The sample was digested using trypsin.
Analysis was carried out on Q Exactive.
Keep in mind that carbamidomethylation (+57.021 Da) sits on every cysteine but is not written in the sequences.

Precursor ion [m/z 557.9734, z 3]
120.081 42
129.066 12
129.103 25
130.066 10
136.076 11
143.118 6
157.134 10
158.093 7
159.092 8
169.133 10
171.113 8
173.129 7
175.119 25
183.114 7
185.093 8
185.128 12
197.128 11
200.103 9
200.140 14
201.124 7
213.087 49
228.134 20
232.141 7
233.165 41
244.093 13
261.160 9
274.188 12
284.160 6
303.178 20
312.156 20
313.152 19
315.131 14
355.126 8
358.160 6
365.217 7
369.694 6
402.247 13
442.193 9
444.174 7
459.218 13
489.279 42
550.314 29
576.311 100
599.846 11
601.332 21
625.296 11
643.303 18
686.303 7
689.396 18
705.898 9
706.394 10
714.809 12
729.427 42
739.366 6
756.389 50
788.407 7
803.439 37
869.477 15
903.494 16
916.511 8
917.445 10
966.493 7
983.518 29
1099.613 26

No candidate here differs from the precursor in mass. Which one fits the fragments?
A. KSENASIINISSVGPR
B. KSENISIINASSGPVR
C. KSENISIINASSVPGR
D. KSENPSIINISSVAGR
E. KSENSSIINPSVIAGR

Selected: D, KSENPSIINISSVAGR.

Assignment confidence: confident, 99%
What each peak is:
- 175.119: y1
- 232.141: y2
- 303.178: y3
- 402.247: y4
- 489.279: y5
- 576.311: y6
- 689.396: y7
- 803.439: y8
- 459.218: b4
- 643.303: b6
- 756.389: b7
- 869.477: b8
- 983.518: b9
- 158.093: y1-NH3
- 1099.613: y11-NH3
- 550.314: y11-NH3(2+)
- 442.193: b4-NH3
- 625.296: b6-H2O
- 313.152: b6-H2O(2+)
- 739.366: b7-NH3
- 369.694: b7-H2O(2+)
- 966.493: b9-NH3
- 129.066: internal-AG
- 143.118: internal-VA-CO
- 171.113: internal-VA
- 173.129: internal-SI-CO
- 183.114: internal-SI-H2O
- 185.093: internal-PS
- 200.140: internal-IN-CO
- 201.124: internal-SI
- 228.134: internal-IN
- 244.093: internal-EN